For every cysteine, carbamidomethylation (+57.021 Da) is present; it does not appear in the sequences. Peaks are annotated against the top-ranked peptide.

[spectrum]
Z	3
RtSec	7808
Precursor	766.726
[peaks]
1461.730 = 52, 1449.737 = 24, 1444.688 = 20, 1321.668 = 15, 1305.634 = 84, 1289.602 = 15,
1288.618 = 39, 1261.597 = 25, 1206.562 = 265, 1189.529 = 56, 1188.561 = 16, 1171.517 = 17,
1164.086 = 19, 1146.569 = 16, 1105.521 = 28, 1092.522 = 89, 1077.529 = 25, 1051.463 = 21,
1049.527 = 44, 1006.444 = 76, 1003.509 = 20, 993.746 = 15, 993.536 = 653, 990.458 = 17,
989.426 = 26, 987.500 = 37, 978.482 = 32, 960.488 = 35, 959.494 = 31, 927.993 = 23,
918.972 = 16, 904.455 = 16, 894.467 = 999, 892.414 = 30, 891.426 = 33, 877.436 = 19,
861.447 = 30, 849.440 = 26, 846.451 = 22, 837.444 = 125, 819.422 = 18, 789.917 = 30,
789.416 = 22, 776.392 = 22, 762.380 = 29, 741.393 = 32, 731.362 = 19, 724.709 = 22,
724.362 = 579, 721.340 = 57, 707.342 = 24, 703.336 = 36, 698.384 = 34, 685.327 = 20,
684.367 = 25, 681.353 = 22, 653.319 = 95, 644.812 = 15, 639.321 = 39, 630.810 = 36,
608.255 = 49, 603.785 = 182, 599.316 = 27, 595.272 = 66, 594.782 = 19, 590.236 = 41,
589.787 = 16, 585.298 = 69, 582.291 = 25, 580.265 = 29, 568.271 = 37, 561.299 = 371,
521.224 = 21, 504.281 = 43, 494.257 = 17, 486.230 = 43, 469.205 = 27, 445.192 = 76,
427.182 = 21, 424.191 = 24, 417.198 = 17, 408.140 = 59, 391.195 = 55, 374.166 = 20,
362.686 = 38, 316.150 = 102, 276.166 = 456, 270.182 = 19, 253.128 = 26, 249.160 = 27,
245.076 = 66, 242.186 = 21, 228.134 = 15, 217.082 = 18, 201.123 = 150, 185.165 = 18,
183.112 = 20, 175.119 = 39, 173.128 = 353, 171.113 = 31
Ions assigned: int GI at 171.113; a2 at 173.128; y1 at 175.119; b2-H2O at 183.112; b2 at 201.123; int DT at 217.082; int LK at 242.186; int DE at 245.076; int VGI at 270.182; y2 at 276.166; b3 at 316.150; y6++ at 362.686; y3-NH3 at 374.166; y3 at 391.195; int DEY at 408.140; a4 at 417.198; b4-H2O at 427.182; b4 at 445.192; int KENN at 486.230; y4 at 504.281; int LDEY at 521.224; y5 at 561.299; a5 at 580.265; b10-H2O++ at 594.782; b10-NH3++ at 595.272; b10++ at 603.785; b5 at 608.255; b11-NH3++ at 644.812; b11++ at 653.319; b6-H2O at 703.336; y6-NH3 at 707.342; b6 at 721.340; y6 at 724.362; b13++ at 731.362; y14++ at 789.416; y14++ iso1 at 789.917; y7 at 837.444; b7 at 849.440; y8-NH3 at 877.436; y8 at 894.467; y16-NH3++ at 918.972; b8 at 978.482; y9 at 993.536; y18++ at 1049.527; b9 at 1092.522; b10-H2O at 1188.561; b10-NH3 at 1189.529; b10 at 1206.562; b11-NH3 at 1288.618; b11 at 1305.634; b13-NH3 at 1444.688; y13 at 1449.737; b13 at 1461.730
Candidate sequences: {"SLDEYLKENNVVGIYGIDTR": 0.99}
PTMs: none
Molecular formula: C101H160N26O35
Monoisotopic mass: 2297.1539 Da
Intensity explained: 82%
Bond coverage: 18 of 19
Organism: Aquifex aeolicus
Measured neutral mass: 2297.156 Da

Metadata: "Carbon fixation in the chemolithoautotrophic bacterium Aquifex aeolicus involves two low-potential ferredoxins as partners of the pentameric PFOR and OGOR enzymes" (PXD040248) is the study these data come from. The sample was prepared from Aquifex aeolicus. The sample: strain: VF5; material: cells; medium: SME mineral medium with H2/CO2 and thiosulfate; time: late exponential phase; extract: soluble fraction. Digestion enzyme: trypsin. Spectra were recorded on Q Exactive using HCD fragmentation.